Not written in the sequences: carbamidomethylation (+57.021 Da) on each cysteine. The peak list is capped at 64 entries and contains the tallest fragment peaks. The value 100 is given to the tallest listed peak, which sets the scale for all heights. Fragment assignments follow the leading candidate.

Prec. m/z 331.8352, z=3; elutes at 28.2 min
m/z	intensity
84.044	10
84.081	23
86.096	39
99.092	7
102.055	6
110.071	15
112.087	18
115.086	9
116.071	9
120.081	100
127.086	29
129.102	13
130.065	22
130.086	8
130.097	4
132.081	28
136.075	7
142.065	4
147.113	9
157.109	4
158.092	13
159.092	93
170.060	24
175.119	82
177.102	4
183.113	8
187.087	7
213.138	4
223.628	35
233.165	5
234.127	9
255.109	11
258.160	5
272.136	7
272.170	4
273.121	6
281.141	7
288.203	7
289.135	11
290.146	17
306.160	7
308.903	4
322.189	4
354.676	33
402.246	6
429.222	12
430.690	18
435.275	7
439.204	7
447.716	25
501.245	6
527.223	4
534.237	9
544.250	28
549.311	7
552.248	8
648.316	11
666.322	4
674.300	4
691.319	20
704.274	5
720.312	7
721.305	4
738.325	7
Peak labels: 175.12 y1 | 290.15 y2 | 223.63 y3++ | 281.14 y4++ | 354.68 y5++ | 447.72 y6++ | 157.11 y1-H2O | 158.09 y1-NH3 | 272.14 y2-H2O | 273.12 y2-NH3 | 429.22 y3-NH3 | 544.25 y4-NH3 | 691.32 y5-NH3 | 439.20 y6-NH3++ | 258.16 a2 | 112.09 Imm-R-NH3 | 120.08 Imm-F | 159.09 Imm-W
Suggested sequence: VWFDRDR
Confidence in the match: 0.99
Modifications: none
Chemical formula: C45H64N14O12
Calculated mass: 992.4828 Da
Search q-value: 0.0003
From protein: Uncharacterized protein (TGME49_266630, A0A125YLZ6)
Stretches of unproven order: none

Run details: Species: Toxoplasma gondii ME49. The sample: strain: ME49; extract: in-gel tryptic digest. Protease used: trypsin. Data were collected on Orbitrap Eclipse.